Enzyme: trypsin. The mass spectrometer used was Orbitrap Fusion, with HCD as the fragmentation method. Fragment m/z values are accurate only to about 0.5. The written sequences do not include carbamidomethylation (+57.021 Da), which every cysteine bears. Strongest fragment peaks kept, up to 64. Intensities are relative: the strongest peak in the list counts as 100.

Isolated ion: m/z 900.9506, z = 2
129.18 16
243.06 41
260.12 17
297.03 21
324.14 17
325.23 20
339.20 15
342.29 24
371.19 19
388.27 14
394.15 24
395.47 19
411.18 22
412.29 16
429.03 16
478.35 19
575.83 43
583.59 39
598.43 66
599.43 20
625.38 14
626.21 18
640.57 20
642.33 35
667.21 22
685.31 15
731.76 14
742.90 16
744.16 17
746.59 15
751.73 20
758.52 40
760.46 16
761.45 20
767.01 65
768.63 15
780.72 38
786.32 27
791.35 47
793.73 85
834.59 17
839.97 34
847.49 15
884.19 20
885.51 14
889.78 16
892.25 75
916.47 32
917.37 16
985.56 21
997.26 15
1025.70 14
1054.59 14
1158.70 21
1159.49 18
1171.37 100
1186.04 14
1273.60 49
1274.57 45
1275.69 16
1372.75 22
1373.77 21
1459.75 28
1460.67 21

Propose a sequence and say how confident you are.
QNVSVDNQSACPLQLK, probability 99%

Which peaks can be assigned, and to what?
260.12 [y2], 388.27 [y3], 598.43 [y5], 758.52 [y6], 916.47 [y8], 1158.70 [y10], 1273.60 [y11], 1372.75 [y12], 1459.75 [y13], 243.06 [b2], 342.29 [b3], 429.03 [b4], 885.51 [b8], 129.18 [y1-H2O], 371.19 [y3-NH3], 324.14 [b3-H2O], 325.23 [b3-NH3], 411.18 [b4-H2O], 625.38 [b6-H2O], 626.21 [b6-NH3], 892.25 [precursor-H2O++], 599.43 [y5 isotope], 917.37 [y8 isotope], 1274.57 [y11 isotope], 1373.77 [y12 isotope], 1460.67 [y13 isotope]

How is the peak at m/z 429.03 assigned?
You are looking at b4 at m/z 429.03, which corresponds to the first 4 residues (QNVS), charge 1+.

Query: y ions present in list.
y2, y3, y5, y6, y8, y10, y11, y12 and y13.

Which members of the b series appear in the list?
b2, b3, b4 and b8.